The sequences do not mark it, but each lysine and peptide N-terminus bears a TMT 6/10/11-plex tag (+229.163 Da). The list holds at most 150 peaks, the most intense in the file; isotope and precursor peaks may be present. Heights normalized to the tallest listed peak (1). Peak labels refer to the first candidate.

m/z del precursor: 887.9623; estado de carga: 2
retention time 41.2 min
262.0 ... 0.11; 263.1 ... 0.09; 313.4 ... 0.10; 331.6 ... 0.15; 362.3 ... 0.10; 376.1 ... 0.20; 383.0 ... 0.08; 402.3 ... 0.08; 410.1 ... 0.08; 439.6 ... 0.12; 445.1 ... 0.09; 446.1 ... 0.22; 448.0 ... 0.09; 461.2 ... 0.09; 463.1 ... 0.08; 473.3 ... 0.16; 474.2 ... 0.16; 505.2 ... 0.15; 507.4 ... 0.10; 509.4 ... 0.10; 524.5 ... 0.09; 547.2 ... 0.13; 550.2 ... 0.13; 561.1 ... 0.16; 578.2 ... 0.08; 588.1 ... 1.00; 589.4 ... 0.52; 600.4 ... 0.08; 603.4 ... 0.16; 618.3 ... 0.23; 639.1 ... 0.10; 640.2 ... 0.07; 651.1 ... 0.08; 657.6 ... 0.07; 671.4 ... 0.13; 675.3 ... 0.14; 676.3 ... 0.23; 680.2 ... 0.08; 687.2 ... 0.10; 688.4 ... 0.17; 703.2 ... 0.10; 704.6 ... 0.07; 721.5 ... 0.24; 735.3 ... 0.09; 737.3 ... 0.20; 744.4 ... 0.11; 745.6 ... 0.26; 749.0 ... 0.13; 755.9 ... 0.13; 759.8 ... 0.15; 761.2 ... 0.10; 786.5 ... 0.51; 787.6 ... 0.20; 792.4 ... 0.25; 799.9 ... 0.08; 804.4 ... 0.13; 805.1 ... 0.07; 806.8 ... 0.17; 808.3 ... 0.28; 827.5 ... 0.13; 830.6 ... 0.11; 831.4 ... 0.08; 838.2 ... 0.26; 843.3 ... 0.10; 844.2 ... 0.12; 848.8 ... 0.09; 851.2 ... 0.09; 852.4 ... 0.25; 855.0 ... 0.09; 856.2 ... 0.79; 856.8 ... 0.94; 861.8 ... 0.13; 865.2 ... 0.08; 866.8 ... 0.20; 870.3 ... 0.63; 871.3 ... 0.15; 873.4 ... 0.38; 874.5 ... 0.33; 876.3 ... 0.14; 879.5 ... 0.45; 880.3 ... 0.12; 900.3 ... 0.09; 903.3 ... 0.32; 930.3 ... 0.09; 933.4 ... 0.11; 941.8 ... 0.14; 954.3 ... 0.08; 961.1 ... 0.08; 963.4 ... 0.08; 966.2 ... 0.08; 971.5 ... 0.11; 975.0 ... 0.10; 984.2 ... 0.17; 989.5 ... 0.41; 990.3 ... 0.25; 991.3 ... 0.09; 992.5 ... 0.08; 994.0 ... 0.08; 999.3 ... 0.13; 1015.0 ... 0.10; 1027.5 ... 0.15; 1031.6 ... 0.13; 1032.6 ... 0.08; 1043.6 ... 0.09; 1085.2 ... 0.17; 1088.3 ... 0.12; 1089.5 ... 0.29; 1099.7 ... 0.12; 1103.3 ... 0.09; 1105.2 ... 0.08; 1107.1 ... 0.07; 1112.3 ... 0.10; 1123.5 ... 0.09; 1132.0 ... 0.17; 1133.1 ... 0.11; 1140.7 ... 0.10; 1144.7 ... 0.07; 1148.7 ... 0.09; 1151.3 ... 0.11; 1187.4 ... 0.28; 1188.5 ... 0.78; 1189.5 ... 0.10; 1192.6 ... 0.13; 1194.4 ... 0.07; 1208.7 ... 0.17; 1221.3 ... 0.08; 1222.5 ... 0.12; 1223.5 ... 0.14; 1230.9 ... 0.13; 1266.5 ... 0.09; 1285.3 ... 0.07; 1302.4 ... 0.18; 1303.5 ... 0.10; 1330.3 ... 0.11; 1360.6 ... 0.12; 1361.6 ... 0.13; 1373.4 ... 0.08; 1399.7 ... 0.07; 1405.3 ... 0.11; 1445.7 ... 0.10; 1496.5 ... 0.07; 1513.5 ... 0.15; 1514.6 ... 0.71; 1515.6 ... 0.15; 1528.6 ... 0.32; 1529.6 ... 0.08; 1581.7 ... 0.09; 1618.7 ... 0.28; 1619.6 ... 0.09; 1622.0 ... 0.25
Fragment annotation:
- 262.0: y2
- 805.1: y8
- 989.5: y10
- 1088.3: y11
- 1187.4: y12
- 1302.4: y13
- 1373.4: y14
- 402.3: b2
- 473.3: b3
- 588.1: b4
- 786.5: b6
- 873.4: b7
- 1027.5: b9
- 1194.4: b11-H2O
- 1496.5: b14-NH3
- 445.1: a3
- 787.6: b6 13C
- 1303.5: y13 13C
Peptide call: TAADVVSPGANSVDSR - 0.98
PTMs: only the fixed ones
Elemental formula: C70[13C]4H124N21[15N]O28
Theoretical neutral mass: 1773.9060 Da
Backbone bonds with an ion: 9 of 15
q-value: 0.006
Protein match: OTU domain-containing protein 4 (OTUD4, Q01804)
Protein's organism: Homo sapiens
Order not shown by the fragments: T1-A2, A10-D14, S15-R16

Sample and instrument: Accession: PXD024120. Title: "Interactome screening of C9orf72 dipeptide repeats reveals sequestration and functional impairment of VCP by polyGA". Species sampled: Homo sapiens. Experimental condition: strain: HEK293T; material: cells; extract: streptavidin pull-down of biotinylated proteins; mixed conditions: BioID2 alone, BioID2-polyGP, -polyGA, -polyPA, -polyGR, -polyPR, pools. Proteolytic enzyme: trypsin. Instrument: Orbitrap Fusion Lumos; fragmentation: CID. MS2 resolution: low (0.5 m/z tolerance).